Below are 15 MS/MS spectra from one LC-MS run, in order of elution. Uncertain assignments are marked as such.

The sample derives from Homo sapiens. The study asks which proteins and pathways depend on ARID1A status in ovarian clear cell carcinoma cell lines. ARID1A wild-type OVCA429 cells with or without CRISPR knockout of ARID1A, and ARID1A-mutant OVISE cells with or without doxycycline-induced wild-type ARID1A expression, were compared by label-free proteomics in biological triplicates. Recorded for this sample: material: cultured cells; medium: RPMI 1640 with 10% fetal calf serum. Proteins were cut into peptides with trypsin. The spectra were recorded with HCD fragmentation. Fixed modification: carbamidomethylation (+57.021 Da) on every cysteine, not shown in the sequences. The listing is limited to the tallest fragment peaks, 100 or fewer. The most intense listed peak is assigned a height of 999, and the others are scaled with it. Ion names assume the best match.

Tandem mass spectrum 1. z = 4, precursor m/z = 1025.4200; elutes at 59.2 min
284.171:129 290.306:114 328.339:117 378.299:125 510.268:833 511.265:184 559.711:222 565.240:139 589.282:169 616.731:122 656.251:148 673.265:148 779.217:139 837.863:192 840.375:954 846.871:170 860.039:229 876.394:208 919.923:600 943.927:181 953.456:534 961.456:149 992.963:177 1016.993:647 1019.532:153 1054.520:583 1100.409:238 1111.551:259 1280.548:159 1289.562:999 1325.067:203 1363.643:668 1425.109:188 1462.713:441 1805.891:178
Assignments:
284.171 → y2 +HK
510.268 → y4 +PE
840.375 → y7 +SQD
953.456 → y8 +I
1054.520 → y9 +T
1289.562 → y22²⁺
860.039 → y22³⁺
1325.067 → y23²⁺ +A
1425.109 → y25²⁺ +AE
673.265 → b6
1280.548 → y22-H2O²⁺
656.251 → b6-NH3
1100.409 → b10-H2O
565.240 → int PESNH
Possible sequences:
* QASEQENEDSMAEAPESNHPEDQETMETISQDPEHK with an M+1 precursor	0.60
* QASEQEN(+0.98)EDSMAEAPESNHPEDQETMETISQDPEHK	0.15
* Q(+0.98)ASEQENEDSMAEAPESNHPEDQETMETISQDPEHK	0.05
* QASEQ(+0.98)ENEDSMAEAPESNHPEDQETMETISQDPEHK	0.05

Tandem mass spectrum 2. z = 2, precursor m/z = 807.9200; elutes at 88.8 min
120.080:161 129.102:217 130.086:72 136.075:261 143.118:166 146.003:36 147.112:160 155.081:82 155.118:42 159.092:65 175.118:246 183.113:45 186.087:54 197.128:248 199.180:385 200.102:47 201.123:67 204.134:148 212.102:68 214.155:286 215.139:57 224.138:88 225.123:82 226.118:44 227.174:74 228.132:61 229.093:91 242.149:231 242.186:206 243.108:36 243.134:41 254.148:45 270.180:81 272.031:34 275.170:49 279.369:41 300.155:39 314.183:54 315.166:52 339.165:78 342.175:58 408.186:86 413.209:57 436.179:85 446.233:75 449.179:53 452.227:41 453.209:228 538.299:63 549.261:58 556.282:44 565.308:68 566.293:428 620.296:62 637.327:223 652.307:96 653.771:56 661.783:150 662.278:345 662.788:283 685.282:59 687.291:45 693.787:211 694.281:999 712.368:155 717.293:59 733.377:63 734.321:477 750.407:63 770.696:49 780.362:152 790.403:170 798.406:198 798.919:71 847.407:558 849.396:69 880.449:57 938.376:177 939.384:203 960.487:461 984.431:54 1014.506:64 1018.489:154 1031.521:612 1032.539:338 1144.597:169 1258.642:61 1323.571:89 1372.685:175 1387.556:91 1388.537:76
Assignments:
147.112 → y1 +K
204.134 → y2 +G
446.233 → y4 +NQ
734.321 → y6 +CQ
847.407 → y7 +L
960.487 → y8 +L
1031.521 → y9 +A
1144.597 → y10 +L
1258.642 → y11 +N
1372.685 → y12 +N
242.149 → b2 +QL
129.102 → y1-H2O
130.086 → y1-NH3
314.183 → y3-H2O
315.166 → y3-NH3
717.293 → y6-NH3
1014.506 → y9-NH3
224.138 → b2-H2O
225.123 → b2-NH3
339.165 → b3-NH3
452.227 → b4-H2O
453.209 → b4-NH3
565.308 → b5-H2O
566.293 → b5-NH3
637.327 → b6-NH3
750.407 → b7-NH3
214.155 → a2
798.406 → p-H2O²⁺
798.919 → p-NH3²⁺
342.175 → int LNN
413.209 → int NNLA
Possible sequences:
* QLNNLALLCQNQGK with an M+1 precursor	0.90

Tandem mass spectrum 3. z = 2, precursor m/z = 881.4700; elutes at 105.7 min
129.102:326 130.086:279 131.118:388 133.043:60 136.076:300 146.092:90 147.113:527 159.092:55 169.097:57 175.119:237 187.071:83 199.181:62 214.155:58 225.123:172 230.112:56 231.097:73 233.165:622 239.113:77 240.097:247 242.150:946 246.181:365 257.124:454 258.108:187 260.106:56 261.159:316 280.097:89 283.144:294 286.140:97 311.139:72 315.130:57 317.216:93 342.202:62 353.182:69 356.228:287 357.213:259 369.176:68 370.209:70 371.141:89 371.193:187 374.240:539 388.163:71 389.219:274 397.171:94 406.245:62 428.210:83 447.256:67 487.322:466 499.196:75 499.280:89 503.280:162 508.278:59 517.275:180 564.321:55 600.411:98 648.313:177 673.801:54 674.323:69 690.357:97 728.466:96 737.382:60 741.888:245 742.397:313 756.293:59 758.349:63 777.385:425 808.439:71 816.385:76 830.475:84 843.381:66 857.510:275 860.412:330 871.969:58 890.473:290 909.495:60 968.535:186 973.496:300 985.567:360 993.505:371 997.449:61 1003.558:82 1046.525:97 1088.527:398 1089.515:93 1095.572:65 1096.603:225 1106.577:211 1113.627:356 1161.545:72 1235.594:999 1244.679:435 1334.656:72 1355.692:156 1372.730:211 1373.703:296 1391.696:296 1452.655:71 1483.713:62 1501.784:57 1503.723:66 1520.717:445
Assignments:
147.113 → y1 +K
246.181 → y2 +V
374.240 → y3 +Q
487.322 → y4 +I
600.411 → y5 +I
728.466 → y6 +Q
857.510 → y7 +E
985.567 → y8 +Q
1113.627 → y9 +Q
1244.679 → y10 +M
1372.730 → y11 +Q
261.159 → b2 +FL
389.219 → b3 +Q
517.275 → b4 +Q
648.313 → b5 +M
1161.545 → b9
129.102 → y1-H2O
130.086 → y1-NH3
356.228 → y3-H2O
357.213 → y3-NH3
968.535 → y8-NH3
1096.603 → y9-NH3
1355.692 → y11-NH3
741.888 → y12-H2O²⁺
233.165 → a2
871.969 → p-H2O²⁺
353.182 → int EQI-H2O
370.209 → int LQQ
371.193 → int EQI
388.163 → int QQM
Possible sequences:
* FLQQMQQEQIIQVK with an M+1 precursor	0.90

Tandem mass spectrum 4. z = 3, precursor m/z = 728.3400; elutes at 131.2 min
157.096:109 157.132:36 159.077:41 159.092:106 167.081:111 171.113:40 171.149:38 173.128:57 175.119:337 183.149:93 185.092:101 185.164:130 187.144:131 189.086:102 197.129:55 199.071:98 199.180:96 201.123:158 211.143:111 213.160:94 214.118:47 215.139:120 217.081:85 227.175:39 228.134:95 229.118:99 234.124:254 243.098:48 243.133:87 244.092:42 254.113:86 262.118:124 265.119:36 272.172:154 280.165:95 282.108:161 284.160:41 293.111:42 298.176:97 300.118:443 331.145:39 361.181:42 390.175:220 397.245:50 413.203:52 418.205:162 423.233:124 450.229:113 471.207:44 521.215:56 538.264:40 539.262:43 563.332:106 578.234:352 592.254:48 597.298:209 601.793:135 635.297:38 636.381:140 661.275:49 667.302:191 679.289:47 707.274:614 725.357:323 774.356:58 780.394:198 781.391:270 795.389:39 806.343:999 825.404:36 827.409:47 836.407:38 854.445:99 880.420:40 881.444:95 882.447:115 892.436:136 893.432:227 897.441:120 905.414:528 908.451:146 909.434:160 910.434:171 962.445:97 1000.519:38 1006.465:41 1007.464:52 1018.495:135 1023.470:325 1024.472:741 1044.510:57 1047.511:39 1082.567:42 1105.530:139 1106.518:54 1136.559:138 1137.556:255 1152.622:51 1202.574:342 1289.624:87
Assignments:
175.119 → y1 +R
361.181 → y3 +GE
418.205 → y4 +G
578.234 → y5 +C
707.274 → y6 +E
806.343 → y7 +V
905.414 → y8 +V
1018.495 → y9 +L
1105.530 → y10 +S
1202.574 → y11 +P
601.793 → y11²⁺
1289.624 → y12 +S
262.118 → b2 +NF
390.175 → b3 +Q
521.215 → b4 +M
592.254 → b5 +A
679.289 → b6 +S
661.275 → b6-H2O
774.356 → b7-H2O
962.445 → b9-H2O
234.124 → a2
244.092 → int GGE
280.165 → int PSL-H2O
298.176 → int PSL
331.145 → int QMA
397.245 → int PSLV
Possible sequences:
* NFQMASITSPSLVVECGGER with an M+1 precursor	0.90

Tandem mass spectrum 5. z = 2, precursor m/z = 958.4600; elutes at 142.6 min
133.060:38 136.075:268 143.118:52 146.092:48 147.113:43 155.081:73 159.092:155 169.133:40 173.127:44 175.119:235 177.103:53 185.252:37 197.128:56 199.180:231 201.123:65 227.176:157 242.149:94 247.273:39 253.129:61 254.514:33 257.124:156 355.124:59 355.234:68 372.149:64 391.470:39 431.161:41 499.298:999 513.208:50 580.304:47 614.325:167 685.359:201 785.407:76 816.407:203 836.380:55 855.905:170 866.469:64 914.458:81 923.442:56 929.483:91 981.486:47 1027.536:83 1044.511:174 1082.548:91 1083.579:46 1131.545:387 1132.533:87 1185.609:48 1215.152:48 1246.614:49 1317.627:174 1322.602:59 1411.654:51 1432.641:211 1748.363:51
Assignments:
175.119 → y1 +R
499.298 → y5
614.325 → y6 +D
685.359 → y7 +A
816.407 → y8 +M
929.483 → y9 +L
1044.511 → y10 +D
1131.545 → y11 +S
1317.627 → y12 +W
1432.641 → y13 +D
227.176 → b2 +IL
355.234 → b3 +Q
836.380 → y15-NH3²⁺
580.304 → b5-H2O
199.180 → a2
242.149 → int LQ
257.124 → int QQ
372.149 → int QQD
159.092 → Imm-W
Possible sequences:
* ILQQDWSDLMADPAGVR with an M+1 precursor	0.45
* ILQQ(+0.98)DWSDLMADPAGVR	0.40
The 1 Da shift has two readings: isotope or deamidation.

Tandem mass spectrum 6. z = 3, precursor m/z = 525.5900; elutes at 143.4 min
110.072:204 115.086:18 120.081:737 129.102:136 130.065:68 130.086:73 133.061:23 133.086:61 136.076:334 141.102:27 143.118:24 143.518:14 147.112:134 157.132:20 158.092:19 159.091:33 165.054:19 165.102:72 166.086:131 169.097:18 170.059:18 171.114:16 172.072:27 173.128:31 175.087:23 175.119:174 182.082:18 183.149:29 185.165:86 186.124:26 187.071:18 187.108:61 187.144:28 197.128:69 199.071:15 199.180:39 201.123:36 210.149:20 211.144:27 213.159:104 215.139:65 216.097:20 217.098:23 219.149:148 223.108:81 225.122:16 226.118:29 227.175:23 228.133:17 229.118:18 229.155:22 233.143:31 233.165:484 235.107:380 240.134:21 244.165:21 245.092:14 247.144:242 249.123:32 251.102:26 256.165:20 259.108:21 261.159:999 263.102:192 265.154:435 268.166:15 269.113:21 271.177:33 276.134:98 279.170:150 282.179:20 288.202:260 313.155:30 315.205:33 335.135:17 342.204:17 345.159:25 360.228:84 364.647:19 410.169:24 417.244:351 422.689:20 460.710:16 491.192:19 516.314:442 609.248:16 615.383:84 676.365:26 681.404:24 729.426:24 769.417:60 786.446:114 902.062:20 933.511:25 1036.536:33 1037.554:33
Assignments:
175.119 → y1 +R
288.202 → y2 +L
417.244 → y3 +E
516.314 → y4 +V
615.383 → y5 +V
729.426 → y6 +N
786.446 → y7 +G
1036.536 → y9 +SY
263.102 → b2 +DF
410.169 → b3 +F
158.092 → y1-NH3
271.177 → y2-NH3
769.417 → y7-NH3
245.092 → b2-H2O
235.107 → a2
335.135 → int YGN
342.204 → int VEL
120.081 → Imm-F
136.076 → Imm-Y
Possible sequences:
* DFFQ(+0.98)SYGNVVELR	0.50
* DFFQSYGNVVELR with an M+1 precursor	0.45
The 1 Da shift has two readings: isotope or deamidation.

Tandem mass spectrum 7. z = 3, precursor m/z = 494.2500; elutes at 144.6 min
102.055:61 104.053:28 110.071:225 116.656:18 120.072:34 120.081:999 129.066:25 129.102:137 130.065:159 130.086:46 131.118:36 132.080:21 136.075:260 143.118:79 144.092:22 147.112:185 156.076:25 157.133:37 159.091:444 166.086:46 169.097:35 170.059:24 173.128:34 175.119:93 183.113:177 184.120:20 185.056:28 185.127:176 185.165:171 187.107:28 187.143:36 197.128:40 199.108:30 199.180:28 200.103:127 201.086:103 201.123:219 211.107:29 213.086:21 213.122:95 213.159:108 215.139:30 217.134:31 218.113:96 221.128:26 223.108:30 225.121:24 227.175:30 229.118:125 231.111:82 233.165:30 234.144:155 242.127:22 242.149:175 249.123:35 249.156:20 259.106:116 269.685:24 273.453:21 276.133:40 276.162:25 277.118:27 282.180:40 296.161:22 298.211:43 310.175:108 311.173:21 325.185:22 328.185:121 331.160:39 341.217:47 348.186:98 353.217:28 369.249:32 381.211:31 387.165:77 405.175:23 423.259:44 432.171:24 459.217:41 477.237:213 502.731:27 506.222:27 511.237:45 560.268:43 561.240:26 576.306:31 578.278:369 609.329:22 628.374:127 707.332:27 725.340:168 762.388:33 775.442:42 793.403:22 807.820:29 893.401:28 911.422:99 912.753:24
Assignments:
147.112 → y1 +K
234.144 → y2 +S
348.186 → y3 +N
578.278 → y5 +TE
725.340 → y6 +F
911.422 → y7 +W
229.118 → b2 +EV
328.185 → b3 +V
129.102 → y1-H2O
130.086 → y1-NH3
331.160 → y3-NH3
166.086 → y3-NH3²⁺
459.217 → y4-H2O
560.268 → y5-H2O
707.332 → y6-H2O
211.107 → b2-H2O
310.175 → b3-H2O
423.259 → b4-H2O
102.055 → a1
201.123 → a2
185.165 → int VL-CO
213.159 → int VL
221.128 → int FT-CO
231.111 → int FT-H2O
249.123 → int FT
432.171 → int TENS
120.081 → Imm-F
159.091 → Imm-W
Possible sequences:
* EVVLQ(+0.98)WFTENSK	0.85
* EVVLQWFTENSK with an M+1 precursor	0.15
The 1 Da shift has two readings: isotope or deamidation.

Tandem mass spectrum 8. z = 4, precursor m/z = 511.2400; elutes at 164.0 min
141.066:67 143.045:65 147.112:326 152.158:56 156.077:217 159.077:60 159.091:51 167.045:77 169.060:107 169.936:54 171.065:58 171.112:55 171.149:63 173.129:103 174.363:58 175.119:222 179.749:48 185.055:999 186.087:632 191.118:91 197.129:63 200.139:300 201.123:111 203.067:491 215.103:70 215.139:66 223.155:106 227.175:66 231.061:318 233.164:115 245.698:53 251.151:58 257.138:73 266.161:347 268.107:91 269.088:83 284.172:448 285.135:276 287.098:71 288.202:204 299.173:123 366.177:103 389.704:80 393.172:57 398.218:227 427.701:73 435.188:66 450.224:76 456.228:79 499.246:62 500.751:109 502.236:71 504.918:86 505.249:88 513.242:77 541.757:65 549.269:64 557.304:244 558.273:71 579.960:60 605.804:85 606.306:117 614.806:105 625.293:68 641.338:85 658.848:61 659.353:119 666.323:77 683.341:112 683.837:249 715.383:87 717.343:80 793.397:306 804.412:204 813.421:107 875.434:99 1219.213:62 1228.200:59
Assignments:
147.112 → y1 +K
284.172 → y2 +H
659.353 → y5 +FLD
500.751 → y8²⁺ +FGH
558.273 → y9²⁺ +D
614.806 → y10²⁺ +I
683.341 → y11²⁺ +H
504.918 → y12³⁺ +F
813.421 → y13²⁺ +L
231.061 → b2 +DD
266.161 → y2-H2O
641.338 → y5-H2O
389.704 → y6-H2O²⁺
549.269 → y9-H2O²⁺
605.804 → y10-H2O²⁺
606.306 → y10-NH3²⁺
804.412 → y13-H2O²⁺
203.067 → a2
366.177 → int HID
398.218 → int LFH
513.242 → int FHID
505.249 → y12³⁺+i
Possible sequences:
* DDGQ(+0.98)LFHIDFGHFLDHK	0.85
* DDGQLFHIDFGHFLDHK with an M+1 precursor	0.10
The 1 Da shift has two readings: isotope or deamidation.

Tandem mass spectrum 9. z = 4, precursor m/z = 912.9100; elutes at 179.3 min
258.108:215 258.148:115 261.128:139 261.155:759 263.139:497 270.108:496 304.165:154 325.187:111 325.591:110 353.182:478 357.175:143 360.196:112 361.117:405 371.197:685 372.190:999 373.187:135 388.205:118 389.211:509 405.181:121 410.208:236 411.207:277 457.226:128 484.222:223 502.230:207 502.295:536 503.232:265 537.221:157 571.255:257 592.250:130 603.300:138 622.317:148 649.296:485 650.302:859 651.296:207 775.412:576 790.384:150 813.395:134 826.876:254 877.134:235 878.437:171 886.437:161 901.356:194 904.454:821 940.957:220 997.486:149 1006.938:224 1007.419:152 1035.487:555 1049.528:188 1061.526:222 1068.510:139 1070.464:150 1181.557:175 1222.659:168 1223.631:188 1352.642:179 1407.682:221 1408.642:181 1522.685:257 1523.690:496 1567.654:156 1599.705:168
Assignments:
261.155 → y2 +NK
389.211 → y3 +Q
502.295 → y4 +I
775.412 → y6 +CL
388.205 → y6²⁺
904.454 → y7 +E
1035.487 → y8 +M
1407.682 → y12
1522.685 → y13 +D
361.117 → b3 +ACE
571.255 → b5 +PI
1006.938 → b17²⁺
372.190 → y3-NH3
886.437 → y7-H2O
1567.654 → b13-NH3
357.175 → int QID
1523.690 → y13+i
Possible sequences:
* ACEPIIQNFCHDVADNQIDSGDLMECLIQNK with an M+1 precursor	0.60
* ACEPIIQN(+0.98)FCHDVADNQIDSGDLMECLIQNK	0.10
* ACEPIIQNFCHDVADN(+0.98)QIDSGDLMECLIQNK	0.10
* ACEPIIQ(+0.98)NFCHDVADNQIDSGDLMECLIQNK	0.05

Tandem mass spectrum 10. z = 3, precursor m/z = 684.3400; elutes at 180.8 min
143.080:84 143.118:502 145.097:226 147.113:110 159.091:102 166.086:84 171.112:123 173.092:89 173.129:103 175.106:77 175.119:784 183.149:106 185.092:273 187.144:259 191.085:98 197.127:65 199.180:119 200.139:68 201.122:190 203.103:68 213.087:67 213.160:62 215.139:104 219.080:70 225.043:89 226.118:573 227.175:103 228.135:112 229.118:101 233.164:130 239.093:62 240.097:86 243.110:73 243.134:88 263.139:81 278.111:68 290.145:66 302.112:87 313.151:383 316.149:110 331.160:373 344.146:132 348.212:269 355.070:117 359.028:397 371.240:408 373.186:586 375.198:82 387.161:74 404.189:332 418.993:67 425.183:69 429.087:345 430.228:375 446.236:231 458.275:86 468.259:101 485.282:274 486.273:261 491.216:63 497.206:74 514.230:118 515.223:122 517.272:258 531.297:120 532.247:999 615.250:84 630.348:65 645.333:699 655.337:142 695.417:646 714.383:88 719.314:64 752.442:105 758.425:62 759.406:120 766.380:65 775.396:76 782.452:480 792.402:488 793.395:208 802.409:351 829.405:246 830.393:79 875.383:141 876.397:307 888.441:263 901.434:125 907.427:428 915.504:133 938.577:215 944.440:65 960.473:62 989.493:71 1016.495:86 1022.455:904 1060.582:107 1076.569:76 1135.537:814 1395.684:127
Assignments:
175.119 → y1 +R
290.145 → y2 +D
404.189 → y3 +N
532.247 → y4 +Q
645.333 → y5 +I
792.402 → y6 +F
907.427 → y7 +D
1022.455 → y8 +D
1135.537 → y9 +L
1395.684 → y11 +FI
203.103 → b2 +TT
331.160 → b3 +Q
430.228 → b4 +V
655.337 → b6 +PQ
802.409 → b7 +F
915.504 → b8 +I
387.161 → y3-NH3
514.230 → y4-H2O
515.223 → y4-NH3
185.092 → b2-H2O
313.151 → b3-H2O
175.106 → a2
344.146 → int LDD
373.186 → int PQF
486.273 → int PQFI
491.216 → int LDDF
714.383 → int PQFILD
Possible sequences:
* TTQVPQFILDDFIQNDR with an M+1 precursor	0.90

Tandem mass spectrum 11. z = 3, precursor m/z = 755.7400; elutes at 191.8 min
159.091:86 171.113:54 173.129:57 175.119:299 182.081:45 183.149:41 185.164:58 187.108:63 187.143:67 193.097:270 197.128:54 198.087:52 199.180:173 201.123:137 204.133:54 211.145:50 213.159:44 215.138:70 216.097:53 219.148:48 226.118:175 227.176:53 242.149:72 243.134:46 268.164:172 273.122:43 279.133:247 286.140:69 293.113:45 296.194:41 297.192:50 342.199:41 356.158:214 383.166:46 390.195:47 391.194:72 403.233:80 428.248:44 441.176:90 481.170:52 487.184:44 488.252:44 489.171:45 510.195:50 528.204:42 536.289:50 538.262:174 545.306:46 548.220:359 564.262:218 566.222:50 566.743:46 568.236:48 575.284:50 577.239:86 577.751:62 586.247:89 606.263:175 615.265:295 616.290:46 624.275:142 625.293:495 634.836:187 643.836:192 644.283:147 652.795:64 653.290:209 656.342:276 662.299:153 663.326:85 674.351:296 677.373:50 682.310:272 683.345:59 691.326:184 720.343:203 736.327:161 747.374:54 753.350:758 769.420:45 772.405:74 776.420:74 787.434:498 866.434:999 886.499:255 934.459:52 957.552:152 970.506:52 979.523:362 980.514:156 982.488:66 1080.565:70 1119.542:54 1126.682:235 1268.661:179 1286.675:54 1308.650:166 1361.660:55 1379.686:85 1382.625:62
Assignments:
175.119 → y1 +R
391.194 → y3 +TD
538.262 → y4 +F
625.293 → y5 +S
753.350 → y6 +Q
866.434 → y7 +I
979.523 → y8 +L
1080.565 → y9 +T
1308.650 → y12 +GGN
1379.686 → y13 +A
268.164 → b3 +PGL
488.252 → b5 +YG
575.284 → b6 +S
674.351 → b7 +V
787.434 → b8 +I
886.499 → b9 +V
957.552 → b10 +A
1286.675 → b14
273.122 → y2-NH3
736.327 → y6-NH3
1361.660 → y13-H2O
656.342 → b7-H2O
769.420 → b8-H2O
1268.661 → b14-H2O
171.113 → int GL
185.164 → int VI-CO
187.108 → int SV
187.143 → int TL-CO
197.128 → int TL-H2O
198.087 → int NT-H2O
199.180 → int LI-CO
213.159 → int VI
215.138 → int TL
216.097 → int NT
227.176 → int LI
242.149 → int IQ
Possible sequences:
* PGLYGSVIVAGGNTLIQSFTDR	0.90

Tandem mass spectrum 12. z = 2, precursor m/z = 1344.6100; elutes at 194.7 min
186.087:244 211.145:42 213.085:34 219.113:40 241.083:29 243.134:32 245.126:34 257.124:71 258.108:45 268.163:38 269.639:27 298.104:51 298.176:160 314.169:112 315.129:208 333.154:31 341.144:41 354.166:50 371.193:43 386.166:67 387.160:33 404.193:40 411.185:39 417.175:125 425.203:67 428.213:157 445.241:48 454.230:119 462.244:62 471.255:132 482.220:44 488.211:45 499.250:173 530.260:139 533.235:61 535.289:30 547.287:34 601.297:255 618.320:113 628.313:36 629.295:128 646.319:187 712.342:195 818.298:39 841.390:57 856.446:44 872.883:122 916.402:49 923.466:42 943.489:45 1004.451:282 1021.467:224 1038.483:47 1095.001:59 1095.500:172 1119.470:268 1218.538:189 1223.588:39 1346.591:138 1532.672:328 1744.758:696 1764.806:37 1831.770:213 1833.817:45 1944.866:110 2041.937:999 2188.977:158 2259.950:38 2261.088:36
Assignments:
462.244 → y3 +TWR
712.342 → y5 +SY
841.390 → y6 +E
1004.451 → y7 +Y
1119.470 → y8 +D
1218.538 → y9 +V
1346.591 → y10 +Q
1532.672 → y11 +W
1744.758 → y13 +PD
872.883 → y13²⁺
1831.770 → y14 +S
916.402 → y14²⁺
1944.866 → y15 +L
2041.937 → y16 +P
1021.467 → y16²⁺
2188.977 → y17 +F
1095.001 → y17²⁺
186.087 → b2 +GQ
315.129 → b3 +E
428.213 → b4 +L
499.250 → b5 +A
646.319 → b6 +F
856.446 → b8 +PL
943.489 → b9 +S
298.104 → b3-NH3
411.185 → b4-NH3
482.220 → b5-NH3
628.313 → b6-H2O
629.295 → b6-NH3
471.255 → a5
618.320 → a6
211.145 → int PL
213.085 → int PD
219.113 → int AF
243.134 → int EL
245.126 → int FP
258.108 → int QE
298.176 → int PLS
314.169 → int ELA
371.193 → int QEL
445.241 → int FPLS
1095.500 → y17²⁺+i
Possible sequences:
* GQELAFPLSPDWQVDYESYTWR with an M+1 precursor	0.90

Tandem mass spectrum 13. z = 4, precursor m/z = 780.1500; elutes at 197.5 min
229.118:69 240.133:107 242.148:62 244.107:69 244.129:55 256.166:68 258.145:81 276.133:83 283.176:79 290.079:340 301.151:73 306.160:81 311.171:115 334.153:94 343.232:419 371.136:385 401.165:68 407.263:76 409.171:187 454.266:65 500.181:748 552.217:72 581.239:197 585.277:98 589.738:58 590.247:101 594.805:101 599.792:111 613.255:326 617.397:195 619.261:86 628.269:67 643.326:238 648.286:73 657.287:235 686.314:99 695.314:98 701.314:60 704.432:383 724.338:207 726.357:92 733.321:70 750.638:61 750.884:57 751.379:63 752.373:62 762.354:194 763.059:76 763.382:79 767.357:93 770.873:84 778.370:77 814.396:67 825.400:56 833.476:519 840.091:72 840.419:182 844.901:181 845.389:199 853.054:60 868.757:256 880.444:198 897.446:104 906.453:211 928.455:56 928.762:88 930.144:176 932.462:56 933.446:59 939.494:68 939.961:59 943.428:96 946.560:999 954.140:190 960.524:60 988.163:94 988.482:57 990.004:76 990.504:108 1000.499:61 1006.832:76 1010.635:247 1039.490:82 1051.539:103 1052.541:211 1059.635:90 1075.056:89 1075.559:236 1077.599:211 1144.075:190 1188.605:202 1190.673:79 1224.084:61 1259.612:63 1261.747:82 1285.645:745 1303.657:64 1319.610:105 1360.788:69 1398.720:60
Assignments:
343.232 → y3 +PVK
1051.539 → y9
1188.605 → y10 +H
594.805 → y10²⁺
1285.645 → y11 +P
643.326 → y11²⁺
1398.720 → y12 +L
939.494 → y16²⁺
990.004 → y17²⁺ +T
1075.056 → y19²⁺ +GL
868.757 → y23³⁺
906.453 → y24³⁺ +L
930.144 → y25³⁺ +A
258.145 → b3 +VGT
454.266 → y4-H2O
240.133 → b3-H2O
311.171 → b4-H2O
244.129 → int TAA
256.166 → int AAL
301.151 → int GTAA
990.504 → y17²⁺+i
1052.541 → y9+i
1075.559 → y19²⁺+i
Possible sequences:
* VGTAALSACHGLTGFFQLPHGDFFIEPVK with an M+1 precursor	0.85

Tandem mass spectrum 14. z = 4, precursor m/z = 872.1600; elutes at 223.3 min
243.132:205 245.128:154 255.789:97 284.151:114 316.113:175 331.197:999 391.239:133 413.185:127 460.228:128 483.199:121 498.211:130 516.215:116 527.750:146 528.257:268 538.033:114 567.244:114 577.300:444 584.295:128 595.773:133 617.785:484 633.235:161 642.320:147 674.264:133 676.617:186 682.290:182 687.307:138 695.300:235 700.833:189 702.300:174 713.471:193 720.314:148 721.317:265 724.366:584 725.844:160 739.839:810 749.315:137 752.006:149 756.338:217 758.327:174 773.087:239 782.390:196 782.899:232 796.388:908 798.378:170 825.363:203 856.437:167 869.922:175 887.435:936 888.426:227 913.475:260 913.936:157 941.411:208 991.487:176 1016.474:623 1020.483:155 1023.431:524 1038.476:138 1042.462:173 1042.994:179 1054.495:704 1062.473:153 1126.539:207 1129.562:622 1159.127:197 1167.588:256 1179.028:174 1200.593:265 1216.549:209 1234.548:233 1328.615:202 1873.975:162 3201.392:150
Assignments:
391.239 → y3 +MLK
577.300 → y5 +GE
724.366 → y6 +F
887.435 → y7 +Y
1016.474 → y8 +E
1129.562 → y9 +L
1200.593 → y10 +A
1062.473 → b10
1234.548 → b12 +AT
617.785 → b12²⁺
739.839 → b14²⁺ +PF
796.388 → b15²⁺ +I
869.922 → b16²⁺ +F
1042.462 → b19²⁺ +SEE
1216.549 → b12-H2O
Possible sequences:
* SAALHGLCHDATPFIFSEENSALEYFGEMLK with an M+1 precursor	0.45
* SAALHGLCHDATPFIFSEEN(+0.98)SALEYFGEMLK	0.45
The 1 Da shift has two readings: isotope or deamidation.

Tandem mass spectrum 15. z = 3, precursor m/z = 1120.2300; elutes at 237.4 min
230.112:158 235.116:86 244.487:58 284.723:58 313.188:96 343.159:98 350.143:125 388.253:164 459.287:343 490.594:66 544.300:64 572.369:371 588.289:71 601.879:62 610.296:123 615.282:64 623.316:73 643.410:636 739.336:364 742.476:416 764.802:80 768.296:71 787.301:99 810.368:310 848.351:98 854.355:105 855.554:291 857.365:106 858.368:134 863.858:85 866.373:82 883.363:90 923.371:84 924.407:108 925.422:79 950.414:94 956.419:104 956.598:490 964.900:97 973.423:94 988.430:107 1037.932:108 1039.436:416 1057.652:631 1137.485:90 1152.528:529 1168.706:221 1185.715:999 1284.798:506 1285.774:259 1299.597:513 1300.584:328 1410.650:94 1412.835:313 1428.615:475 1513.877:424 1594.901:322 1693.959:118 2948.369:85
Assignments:
388.253 → y4
459.287 → y5 +A
572.369 → y6 +L
643.410 → y7 +A
742.476 → y8 +V
855.554 → y9 +L
956.598 → y10 +T
1057.652 → y11 +T
1185.715 → y12 +Q
1284.798 → y13 +V
1412.835 → y14 +Q
1513.877 → y15 +T
235.116 → b2 +PH
350.143 → b3 +D
610.296 → b5 +IF
739.336 → b6 +E
810.368 → b7 +A
924.407 → b8 +N
1039.436 → b9 +D
1152.528 → b10 +L
1299.597 → b11 +F
1428.615 → b12 +E
857.365 → b15²⁺ +NGN
973.423 → b17²⁺ +MT
1168.706 → y12-NH3
1410.650 → b12-H2O
848.351 → b15-H2O²⁺
964.900 → b17-NH3²⁺
230.112 → int TQ
343.159 → int NDL
Possible sequences:
* PHDIFEANDLFENGNMTQVQTTLVALAGLAK with an M+1 precursor	0.60
* PHDIFEANDLFEN(+0.98)GNMTQVQTTLVALAGLAK	0.25
* PHDIFEANDLFENGN(+0.98)MTQVQTTLVALAGLAK	0.05